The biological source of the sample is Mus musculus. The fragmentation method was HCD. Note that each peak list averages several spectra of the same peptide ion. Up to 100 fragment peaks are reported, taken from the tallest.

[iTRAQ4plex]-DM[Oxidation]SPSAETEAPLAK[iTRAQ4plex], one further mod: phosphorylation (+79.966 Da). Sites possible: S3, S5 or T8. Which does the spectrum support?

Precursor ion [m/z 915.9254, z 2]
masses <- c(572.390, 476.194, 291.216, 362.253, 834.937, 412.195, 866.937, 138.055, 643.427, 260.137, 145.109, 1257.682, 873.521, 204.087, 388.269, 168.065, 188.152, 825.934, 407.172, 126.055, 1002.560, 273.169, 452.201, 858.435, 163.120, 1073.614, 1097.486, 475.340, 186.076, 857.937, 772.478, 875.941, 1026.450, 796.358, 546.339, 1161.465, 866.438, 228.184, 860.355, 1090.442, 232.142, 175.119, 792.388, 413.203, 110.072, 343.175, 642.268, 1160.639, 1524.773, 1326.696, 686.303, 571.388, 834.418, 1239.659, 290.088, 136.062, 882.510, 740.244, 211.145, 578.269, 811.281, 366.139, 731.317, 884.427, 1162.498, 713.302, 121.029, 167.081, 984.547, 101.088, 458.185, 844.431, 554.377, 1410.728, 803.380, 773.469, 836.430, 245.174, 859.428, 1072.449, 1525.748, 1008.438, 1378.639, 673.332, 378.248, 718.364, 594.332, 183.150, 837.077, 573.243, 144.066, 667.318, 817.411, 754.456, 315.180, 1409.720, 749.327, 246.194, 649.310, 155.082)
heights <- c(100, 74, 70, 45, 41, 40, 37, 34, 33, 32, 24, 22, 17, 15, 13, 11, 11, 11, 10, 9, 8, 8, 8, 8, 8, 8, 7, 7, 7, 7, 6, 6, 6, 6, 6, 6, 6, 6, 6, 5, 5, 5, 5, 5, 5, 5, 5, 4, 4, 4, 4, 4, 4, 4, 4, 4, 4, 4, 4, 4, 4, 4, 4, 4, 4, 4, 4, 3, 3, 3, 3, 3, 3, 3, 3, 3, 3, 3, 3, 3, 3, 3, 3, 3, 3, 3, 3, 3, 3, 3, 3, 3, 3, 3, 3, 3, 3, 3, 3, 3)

The modification resides on S3; written in full, [iTRAQ4plex]-DM[Oxidation]S[Phospho]PSAETEAPLAK[iTRAQ4plex]. Checked against y10 at 1160.639 and y11 at 1257.682: S3 fits, no fit for S5. The fragment evidence, y7 at 873.521, y8 at 1002.560 and y11 at 1257.682, agrees with S3 but not with T8.

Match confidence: 0.99
Peak identities:
291.22  y1
362.25  y2
475.34  y3
572.39  y4
643.43  y5
772.48  y6
873.52  y7
1002.56  y8
1160.64  y10
1257.68  y11
260.14  b1
407.17  b2
554.38  y4-H2O
754.46  y6-H2O
984.55  y8-H2O
1326.70  y12-H3PO4
343.18  b2-CH4SO
476.19  b3-H3PO4
573.24  b4-H3PO4
740.24  b5-H2O
731.32  b6-H3PO4
811.28  b6-H2O
860.36  b7-H3PO4
1090.44  b9-H3PO4
232.14  a1
866.94  precursor-H3PO4^2+
183.15  internal PL-CO
211.15  internal PL
145.11  intact tag
773.47  y6 isotope